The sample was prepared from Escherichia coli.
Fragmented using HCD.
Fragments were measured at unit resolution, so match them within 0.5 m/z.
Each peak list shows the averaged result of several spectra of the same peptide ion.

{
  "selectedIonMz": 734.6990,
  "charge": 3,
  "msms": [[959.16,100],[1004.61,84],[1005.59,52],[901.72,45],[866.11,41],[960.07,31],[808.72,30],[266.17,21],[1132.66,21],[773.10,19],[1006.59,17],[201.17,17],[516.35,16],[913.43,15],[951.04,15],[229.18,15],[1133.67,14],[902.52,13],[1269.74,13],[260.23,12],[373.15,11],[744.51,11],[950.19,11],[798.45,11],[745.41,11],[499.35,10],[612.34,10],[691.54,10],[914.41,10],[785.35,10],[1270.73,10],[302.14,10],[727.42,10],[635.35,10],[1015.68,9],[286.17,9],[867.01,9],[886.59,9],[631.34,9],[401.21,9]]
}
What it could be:
  GDIDAN[+0.9840]AFQHKPYLDQQLK	99%
Modifications: deamidation on N6
Calculated mass: 2201.0753 Da
Bond coverage: 13 of 18
From protein: D-methionine-binding lipoprotein MetQ (metQ, P28635)
Position in protein: 79-97
Taxon: Escherichia coli
Interpreted peaks: 959.16 [y16^2] | 1004.61 [y8] | 1005.59 [y8 M+1] | 901.72 [y15^2] | 866.11 [y14^2] | 808.72 [y13^2] | 1132.66 [y9] | 773.10 [y12^2] | 201.17 [b4^2] | 516.35 [y4] | 1133.67 [y9 M+1] | 1269.74 [y10] | 260.23 [y2] | 744.51 [y6] | 950.19 [y16-H2O^2] | 499.35 [y4-NH3] | 1270.73 [y10 M+1] | 727.42 [y6-NH3] | 635.35 [y10^2] | 1015.68 [y17^2] | 286.17 [b3] | 631.34 [y5] | 401.21 [b4]